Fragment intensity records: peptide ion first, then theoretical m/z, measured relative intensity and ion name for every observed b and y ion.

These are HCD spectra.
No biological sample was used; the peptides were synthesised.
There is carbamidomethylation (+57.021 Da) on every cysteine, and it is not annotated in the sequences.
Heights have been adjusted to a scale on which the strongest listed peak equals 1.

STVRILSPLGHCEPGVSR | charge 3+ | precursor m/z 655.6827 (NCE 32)
175.12	0.110 "y1"
189.09	0.020 "b2"
262.15	0.040 "y2"
361.22	0.020 "y3"
379.23	0.030 "b7++"
427.76	0.110 "b8++"
444.26	0.030 "b4"
471.22	0.480 "y8++"
499.73	0.330 "y9++"
515.29	0.790 "y5"
556.27	0.030 "y10++"
581.34	0.290 "b11++"
604.80	0.200 "y11++"
644.34	0.420 "y6"
648.31	0.140 "y12++"
661.36	0.300 "b12++"
670.42	0.100 "b6"
725.88	0.290 "b13++"
757.46	0.410 "b7"
761.40	0.040 "y14++"
802.91	0.030 "b15++"
804.37	1.000 "y7"
852.45	0.030 "b16++"
941.43	0.130 "y8"
967.59	0.220 "b9"
998.45	0.210 "y9"
1024.61	0.740 "b10"
1111.53	0.030 "y10"
1161.67	0.030 "b11"

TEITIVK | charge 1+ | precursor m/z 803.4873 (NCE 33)
147.11	0.175 "y1"
231.10	0.905 "b2"
246.18	0.349 "y2"
344.18	0.476 "b3"
359.27	0.206 "y3"
445.23	1.000 "b4"
460.31	0.397 "y4"
558.31	0.175 "b5"
573.40	0.190 "y5"
657.38	0.048 "b6"

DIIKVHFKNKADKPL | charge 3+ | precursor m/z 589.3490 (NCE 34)
132.10	0.030 "y1"
229.12	0.330 "b2"
229.15	1.000 "y2"
336.21	0.010 "y6++"
342.20	0.060 "b3"
353.72	0.020 "b6++"
357.25	0.090 "y3"
393.23	0.050 "y7++"
457.28	0.030 "y8++"
470.30	0.030 "b4"
472.28	0.020 "y4"
491.30	0.030 "b8++"
530.81	0.040 "y9++"
543.31	0.060 "y5"
548.32	0.010 "b9++"
569.37	0.080 "b5"
599.34	0.200 "y10++"
612.37	0.020 "b10++"
647.89	0.050 "b11++"
648.87	0.120 "y11++"
671.41	0.060 "y6"
705.40	0.070 "b12++"
706.42	0.070 "b6"
712.92	0.160 "y12++"
769.45	0.240 "b13++"
785.45	0.060 "y7"
853.49	0.030 "b7"
913.55	0.040 "y8"
981.59	0.010 "b8"
1060.61	0.030 "y9"
1197.67	0.040 "y10"

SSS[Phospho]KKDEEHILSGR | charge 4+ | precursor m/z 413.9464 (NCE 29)
175.07	0.040 "b2"
175.12	0.090 "y1"
232.14	0.050 "y2"
273.17	0.020 "y5++"
319.17	0.550 "y3"
341.70	0.120 "y6++"
406.22	0.030 "y7++"
432.26	1.000 "y4"
470.75	0.060 "y8++"
528.26	0.220 "y9++"
545.34	0.310 "y5"
554.72	0.110 "b9++"
592.31	0.280 "y10++"
682.40	0.060 "y6"
811.44	0.030 "y7"

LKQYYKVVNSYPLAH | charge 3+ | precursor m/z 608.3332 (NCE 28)
156.08	0.600 "y1"
219.13	0.020 "y4++"
227.11	0.190 "y2"
242.19	0.390 "b2"
340.20	0.030 "y3"
370.24	0.200 "b3"
412.74	0.020 "b6++"
437.25	0.490 "y4"
450.73	0.020 "y8++"
462.27	0.100 "b7++"
511.81	0.100 "b8++"
533.31	0.040 "b4"
564.31	0.090 "y10++"
568.83	0.040 "b9++"
600.31	0.110 "y5"
612.34	0.030 "b10++"
645.85	0.150 "y11++"
687.35	0.160 "y6"
693.87	0.060 "b11++"
696.37	0.070 "b5"
727.38	0.380 "y12++"
742.40	0.040 "b12++"
791.41	1.000 "y13++"
798.94	0.040 "b13++"
801.39	0.280 "y7"
824.47	0.040 "b6"
834.46	0.050 "b14++"
855.45	0.060 "y14++"
900.46	0.170 "y8"
923.53	0.050 "b7"
999.53	0.070 "y9"
1022.60	0.030 "b8"
1127.62	0.030 "y10"
1290.68	0.020 "y11"
1386.74	0.020 "b11"

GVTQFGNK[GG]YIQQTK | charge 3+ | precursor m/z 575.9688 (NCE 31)
147.11	0.160 "y1"
157.10	0.520 "b2"
248.16	0.300 "y2"
258.14	0.120 "b3"
309.18	0.040 "y5++"
376.22	0.310 "y3"
386.20	0.050 "b4"
390.72	0.020 "y6++"
504.28	0.770 "y4"
511.79	0.230 "y7++"
533.27	0.070 "b5"
597.32	0.220 "y9++"
617.36	1.000 "y5"
670.85	0.880 "y10++"
704.34	0.040 "b7"
734.88	0.090 "y11++"
780.43	0.920 "y6"
785.40	0.540 "y12++"
790.40	0.120 "b13++"
946.47	0.070 "b8"
1022.56	0.150 "y7"
1193.63	0.240 "y9"
1340.70	0.220 "y10"

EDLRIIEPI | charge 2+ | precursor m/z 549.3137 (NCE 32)
132.10	0.080 "y1"
229.15	1.000 "y2"
245.08	0.010 "b2"
514.26	0.060 "b4"
627.35	0.070 "b5"
740.43	0.170 "b6"
853.55	0.020 "y7"
869.47	0.770 "b7"

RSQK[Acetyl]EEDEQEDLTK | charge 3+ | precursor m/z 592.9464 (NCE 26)
147.11	0.200 "y1"
244.14	0.080 "b2"
248.16	0.300 "y2"
271.66	0.450 "b4++"
336.18	0.420 "b5++"
361.24	0.160 "y3"
367.19	0.070 "y6++"
372.20	0.500 "b3"
400.70	0.150 "b6++"
431.71	0.030 "y7++"
458.21	0.200 "b7++"
476.27	0.310 "y4"
489.22	0.030 "y8++"
522.73	0.110 "b8++"
542.30	1.000 "b4"
586.76	0.100 "b9++"
605.31	0.750 "y5"
651.28	0.030 "b10++"
671.35	0.890 "b5"
708.80	0.040 "b11++"
733.37	0.790 "y6"
800.39	0.490 "b6"
815.86	0.090 "b13++"
862.42	0.470 "y7"
915.42	0.550 "b7"
977.44	0.690 "y8"
1044.46	0.190 "b8"
1106.48	0.320 "y9"
1235.53	0.140 "y10"

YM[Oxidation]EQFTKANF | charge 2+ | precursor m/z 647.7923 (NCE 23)
166.09	0.210 "y1"
280.13	0.230 "y2"
311.11	0.690 "b2"
351.17	0.080 "y3"
440.15	0.210 "b3"
479.26	0.190 "y4"
508.23	0.100 "b8++"
565.25	0.860 "b9++"
566.26	0.210 "y9++"
568.21	0.230 "b4"
580.31	0.270 "y5"
715.28	0.180 "b5"
727.38	0.350 "y6"
816.32	0.160 "b6"
855.44	0.210 "y7"
944.42	0.130 "b7"
984.48	1.000 "y8"
1015.46	0.330 "b8"
1129.50	0.100 "b9"
1131.51	0.110 "y9"

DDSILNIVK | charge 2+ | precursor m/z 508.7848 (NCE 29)
147.11	0.180 "y1"
231.06	0.460 "b2"
246.18	0.120 "y2"
318.09	0.280 "b3"
350.24	0.010 "y6++"
359.27	0.060 "y3"
431.18	0.050 "b4"
473.31	0.240 "y4"
544.26	0.020 "b5"
586.39	1.000 "y5"
658.30	0.010 "b6"
699.48	0.270 "y6"
771.39	0.030 "b7"
786.51	0.630 "y7"
901.54	0.030 "y8"

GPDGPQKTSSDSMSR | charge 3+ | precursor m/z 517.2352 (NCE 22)
270.11	0.333 "b3"
327.13	0.167 "b4"
434.71	0.167 "b9++"
480.22	0.333 "y4"
535.74	0.333 "b11++"
595.25	0.333 "y5"
612.29	0.667 "y11++"
640.80	0.667 "y12++"
682.28	0.667 "y6"
698.31	1.000 "y13++"
769.31	0.167 "y7"

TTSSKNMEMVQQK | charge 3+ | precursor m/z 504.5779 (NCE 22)
203.10	0.230 "b2"
317.17	0.030 "y5++"
403.23	0.030 "y3"
440.20	0.030 "b8++"
502.30	0.080 "y4"
505.26	0.450 "b5"
568.28	0.020 "y9++"
611.80	0.070 "y10++"
633.34	0.110 "y5"
655.32	1.000 "y11++"
705.84	0.120 "y12++"
762.38	0.040 "y6"
879.39	0.020 "b8"
1007.46	0.020 "y8"

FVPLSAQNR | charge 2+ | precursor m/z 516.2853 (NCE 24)
247.14	0.070 "b2"
393.22	1.000 "y7++"
488.26	0.010 "y4"
575.29	0.100 "y5"
688.37	0.020 "y6"
785.43	0.240 "y7"